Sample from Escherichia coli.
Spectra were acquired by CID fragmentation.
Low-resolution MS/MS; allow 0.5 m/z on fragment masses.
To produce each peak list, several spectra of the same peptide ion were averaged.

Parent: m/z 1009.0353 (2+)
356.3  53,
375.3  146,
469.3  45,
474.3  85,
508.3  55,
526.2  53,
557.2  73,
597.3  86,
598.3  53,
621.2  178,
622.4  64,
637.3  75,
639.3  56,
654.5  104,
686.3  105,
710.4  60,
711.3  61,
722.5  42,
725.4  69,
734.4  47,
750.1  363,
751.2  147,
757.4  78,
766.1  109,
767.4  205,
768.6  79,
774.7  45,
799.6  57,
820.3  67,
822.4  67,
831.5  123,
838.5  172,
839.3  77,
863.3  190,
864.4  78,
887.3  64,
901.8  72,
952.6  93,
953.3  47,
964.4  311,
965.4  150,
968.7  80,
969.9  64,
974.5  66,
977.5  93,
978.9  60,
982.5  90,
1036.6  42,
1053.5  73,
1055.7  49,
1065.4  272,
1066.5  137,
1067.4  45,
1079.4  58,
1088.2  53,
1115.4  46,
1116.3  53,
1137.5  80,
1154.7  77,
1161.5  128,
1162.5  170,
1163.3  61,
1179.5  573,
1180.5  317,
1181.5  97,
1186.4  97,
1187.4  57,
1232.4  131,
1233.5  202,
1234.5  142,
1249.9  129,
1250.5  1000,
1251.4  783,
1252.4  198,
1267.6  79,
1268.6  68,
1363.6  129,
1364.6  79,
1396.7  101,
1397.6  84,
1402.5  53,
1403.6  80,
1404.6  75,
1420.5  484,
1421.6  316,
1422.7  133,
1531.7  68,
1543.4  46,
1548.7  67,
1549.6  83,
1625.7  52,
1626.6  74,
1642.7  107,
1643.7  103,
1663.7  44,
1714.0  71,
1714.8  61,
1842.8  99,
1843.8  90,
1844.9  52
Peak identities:
474.3,y4+
621.2,y5+ +M(ox)
750.1,y6+ +E
863.3,y7+ +L
964.4,y8+ +T
1065.4,y9+ +T
1179.5,y10+ +N
1250.5,y11+ +A
1363.6,y12+ +I
1420.5,y13+ +G
1548.7,y14+ +Q
831.5,y15++ +L
469.3,b4+
597.3,b5+ +Q
767.4,b7+ +GI
838.5,b8+ +A
1053.5,b10+ +NT
1154.7,b11+ +T
1267.6,b12+ +L
1396.7,b13+ +E
1642.7,b15+ +M(ox)V
1842.8,b17+ +AE
1161.5,y10-H2O+
1162.5,y10-NH3+
1233.5,y11-NH3+
1403.6,y13-NH3+
1531.7,y14-NH3+
637.3,b6-NH3+
1036.6,b10-NH3+
1137.5,b11-NH3+
1625.7,b15-NH3+
952.6,y17++ or b9+
751.2,y6+ M+1
768.6,b7+ M+1
864.4,y7+ M+1
965.4,y8+ M+1
1066.5,y9+ M+1
1163.3,y10-NH3+ M+1
1180.5,y10+ M+1
1234.5,y11-NH3+ M+1
1251.4,y11+ M+1
1268.6,b12+ M+1
1364.6,y12+ M+1
1397.6,b13+ M+1
1404.6,y13-NH3+ M+1
1421.6,y13+ M+1
1643.7,b15+ M+1
1843.8,b17+ M+1
Call: LLELQGIANTTLEM(ox)VAER (high)
Modifications: oxidation on M14 | Calculated monoisotopic mass: 2016.0561 Da | Protein: HTH-type transcriptional regulator YjdC (yjdC, P0ACU7) | Position in protein: 13-30 | Protein's organism: Escherichia coli